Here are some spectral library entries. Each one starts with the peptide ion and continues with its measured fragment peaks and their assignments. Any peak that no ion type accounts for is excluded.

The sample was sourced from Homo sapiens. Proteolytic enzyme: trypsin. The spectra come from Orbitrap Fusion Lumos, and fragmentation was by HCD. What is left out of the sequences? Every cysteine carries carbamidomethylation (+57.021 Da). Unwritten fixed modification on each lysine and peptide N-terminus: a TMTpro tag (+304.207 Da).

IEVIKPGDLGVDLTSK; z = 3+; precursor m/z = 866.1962
270.108; 174 = PGD internal
305.215; 381 = cleaved tag
390.304; 287 = a1+
418.299; 1000 = b1+
451.321; 363 = y1+
538.353; 267 = y2+
547.342; 291 = b2+
596.403; 575 = b5++
639.401; 290 = y3+
646.411; 341 = b3+
730.953; 476 = b8++
752.485; 391 = y4+
759.494; 355 = b4+
787.495; 118 = b9++
816.006; 104 = b10++
816.508; 192 = b10++ M+1
860.530; 141 = precursor-NH3+++
919.550; 83 = y12++
920.053; 114 = y12++ M+1
923.054; 162 = b12++
923.554; 293 = b12++ M+1
1023.602; 165 = y7+
1136.685; 379 = y8+
1191.797; 284 = b5+
1405.788; 549 = y11+
Est. probability: 99%

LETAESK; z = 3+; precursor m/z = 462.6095
145.098; 74 = TA-CO internal
155.082; 35 = TA-H2O internal
173.092; 90 = TA internal
201.087; 76 = AE internal
226.164; 62 = y1++
260.675; 44 = y2-H2O++
269.680; 129 = y2++
305.215; 325 = cleaved tag
390.305; 151 = a1+
418.300; 732 = b1+
451.321; 885 = y1+
519.348; 109 = a2+
520.345; 56 = y2-H2O+
538.353; 1000 = y2+
547.343; 884 = b2+
620.396; 117 = a3+
630.380; 734 = b3-H2O+
648.390; 832 = b3+
667.396; 319 = y3+
691.432; 104 = a4+
701.417; 112 = b4-H2O+
719.427; 395 = b4+
738.433; 49 = y4+
820.475; 16 = a5+
848.470; 69 = b5+
Est. probability: 99%

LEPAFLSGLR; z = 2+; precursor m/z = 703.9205
120.081; 83 = imm F
158.093; 62 = y1-NH3+
175.119; 263 = y1+
271.177; 52 = y2-NH3+
288.203; 26 = y2+
305.215; 84 = cleaved tag
316.166; 57 = PAF internal
328.198; 50 = y3-NH3+
345.225; 42 = y3+
390.304; 91 = a1+
415.230; 76 = y4-NH3+
418.299; 264 = b1+
429.250; 29 = PAFL internal
519.347; 57 = a2+
545.341; 56 = y5+
547.342; 428 = b2+
573.303; 25 = PAFLSG internal
692.409; 42 = y6+
694.915; 100 = precursor-H2O++
715.432; 210 = b4+
763.446; 32 = y7+
834.505; 38 = a5+
842.486; 25 = y8-H2O+
843.472; 66 = y8-NH3+
860.499; 1000 = y8+
862.500; 270 = b5+
971.531; 42 = y9-H2O+
972.518; 24 = y9-NH3+
975.583; 92 = b6+
989.541; 276 = y9+
1062.615; 46 = b7+
1119.637; 77 = b8+
Est. probability: 99%

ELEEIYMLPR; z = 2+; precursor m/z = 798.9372
136.076; 427 = imm Y
175.119; 250 = y1+
255.145; 566 = y2-NH3+
272.172; 558 = y2+
305.215; 195 = cleaved tag
385.256; 168 = y3+
434.258; 449 = b1+
547.342; 179 = b2+
676.385; 312 = b3+
679.361; 202 = y5+
792.444; 599 = y6+
805.428; 952 = b4+
918.512; 1000 = b5+
921.487; 494 = y7+
1050.530; 272 = y8+
1081.575; 766 = b6+
1163.613; 935 = y9+
1212.615; 433 = b7+
Est. probability: 99%

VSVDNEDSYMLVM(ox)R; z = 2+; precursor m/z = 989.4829
136.075; 29 = imm Y
175.118; 39 = y1+
258.156; 18 = y2-CH4SO+
305.127; 12 = y2-NH3+
305.214; 38 = cleaved tag
357.224; 13 = y3-CH4SO+
376.288; 62 = a1+
404.283; 158 = b1+
470.308; 11 = y4-CH4SO+
491.315; 50 = b2+
562.388; 16 = a3+
590.384; 30 = b3+
601.349; 13 = y5-CH4SO+
705.410; 82 = b4+
764.411; 11 = y6-CH4SO+
819.452; 14 = b5+
851.444; 198 = y7-CH4SO+
915.441; 33 = y7+
957.483; 1000 = precursor-CH4SO++
966.471; 36 = y8-CH4SO+
1063.522; 68 = b7+
1095.514; 12 = y9-CH4SO+
1132.544; 31 = b8-H2O+
1150.553; 30 = b8+
1209.556; 158 = y10-CH4SO+
1273.554; 27 = y10+
1285.620; 11 = a9+
1295.610; 13 = b9-H2O+
1313.619; 42 = b9+
1324.584; 56 = y11-CH4SO+
1388.582; 10 = y11+
1423.652; 29 = y12-CH4SO+
1444.659; 43 = b10+
1510.684; 127 = y13-CH4SO+
1557.744; 21 = b11+
1574.683; 17 = y13+
1628.817; 15 = a12+
1656.807; 13 = b12+
Est. probability: 99%